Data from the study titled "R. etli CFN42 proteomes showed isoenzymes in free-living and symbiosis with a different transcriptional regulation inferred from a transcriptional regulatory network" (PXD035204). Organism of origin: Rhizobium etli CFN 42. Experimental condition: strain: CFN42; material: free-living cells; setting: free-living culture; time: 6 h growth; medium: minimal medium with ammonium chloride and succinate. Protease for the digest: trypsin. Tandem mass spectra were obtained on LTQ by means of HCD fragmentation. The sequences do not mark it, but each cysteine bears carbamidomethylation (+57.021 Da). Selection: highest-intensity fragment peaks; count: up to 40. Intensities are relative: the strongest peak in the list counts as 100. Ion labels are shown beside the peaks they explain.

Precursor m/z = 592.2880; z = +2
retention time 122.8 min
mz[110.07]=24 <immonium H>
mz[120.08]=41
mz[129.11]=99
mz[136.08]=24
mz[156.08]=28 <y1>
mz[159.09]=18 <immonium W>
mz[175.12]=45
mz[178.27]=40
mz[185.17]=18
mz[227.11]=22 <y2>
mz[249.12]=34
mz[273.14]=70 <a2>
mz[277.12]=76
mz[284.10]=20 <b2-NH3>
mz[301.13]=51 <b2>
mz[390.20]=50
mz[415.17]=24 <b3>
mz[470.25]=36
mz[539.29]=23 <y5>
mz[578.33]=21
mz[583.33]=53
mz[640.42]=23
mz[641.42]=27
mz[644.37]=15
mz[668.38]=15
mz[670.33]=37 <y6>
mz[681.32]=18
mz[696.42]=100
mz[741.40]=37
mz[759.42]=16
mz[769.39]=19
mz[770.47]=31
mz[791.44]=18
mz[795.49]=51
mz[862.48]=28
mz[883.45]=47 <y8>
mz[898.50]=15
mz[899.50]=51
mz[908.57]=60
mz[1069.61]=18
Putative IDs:
  NWNVMAQIAH (near certain, 99%)
Elemental formula: C52H78N16O14S | Mass error: +0.9 ppm | Intensity explained: 25% | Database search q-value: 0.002 | Taxon: Rhizobium etli | Precursor neutral mass: 1182.561 Da